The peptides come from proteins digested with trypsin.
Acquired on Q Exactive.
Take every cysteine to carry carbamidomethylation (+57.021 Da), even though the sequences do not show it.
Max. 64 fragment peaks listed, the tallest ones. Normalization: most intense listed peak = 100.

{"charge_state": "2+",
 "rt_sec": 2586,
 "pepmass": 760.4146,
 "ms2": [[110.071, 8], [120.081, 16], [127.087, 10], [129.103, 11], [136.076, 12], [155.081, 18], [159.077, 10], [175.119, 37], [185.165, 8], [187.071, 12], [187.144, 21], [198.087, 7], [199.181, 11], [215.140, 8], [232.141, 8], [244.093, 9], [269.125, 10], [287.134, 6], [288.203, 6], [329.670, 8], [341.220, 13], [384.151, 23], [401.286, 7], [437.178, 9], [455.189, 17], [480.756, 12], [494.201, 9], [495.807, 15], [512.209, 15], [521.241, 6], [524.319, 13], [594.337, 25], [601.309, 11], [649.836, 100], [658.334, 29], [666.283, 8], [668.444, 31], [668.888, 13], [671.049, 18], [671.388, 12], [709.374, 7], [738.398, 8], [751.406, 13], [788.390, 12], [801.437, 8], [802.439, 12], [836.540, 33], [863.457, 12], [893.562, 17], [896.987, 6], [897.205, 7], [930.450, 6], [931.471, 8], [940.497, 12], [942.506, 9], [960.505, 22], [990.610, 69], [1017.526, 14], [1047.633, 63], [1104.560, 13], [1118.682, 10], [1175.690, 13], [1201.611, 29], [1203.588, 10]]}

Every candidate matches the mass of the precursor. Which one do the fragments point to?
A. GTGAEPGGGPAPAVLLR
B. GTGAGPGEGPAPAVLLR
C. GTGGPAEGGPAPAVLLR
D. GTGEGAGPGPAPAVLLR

GTGEGAGPGPAPAVLLR, candidate D. b and y ions matched to peaks: 8 for A, 8 for B, 7 for C and 13 for D.

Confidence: 0.99
Assignments:
159.08: b2
175.12: y1
198.09: b3-18
244.09: internal-GEG
288.20: y2
384.15: b5-18
401.29: y3
455.19: b6-18
495.81: y10^2+
512.21: b7-18
524.32: y11^2+
666.28: b9-18
668.44: y6
751.41: precursor-18^2+
836.54: y8
893.56: y9
990.61: y10
1047.63: y11
1118.68: y12
1175.69: y13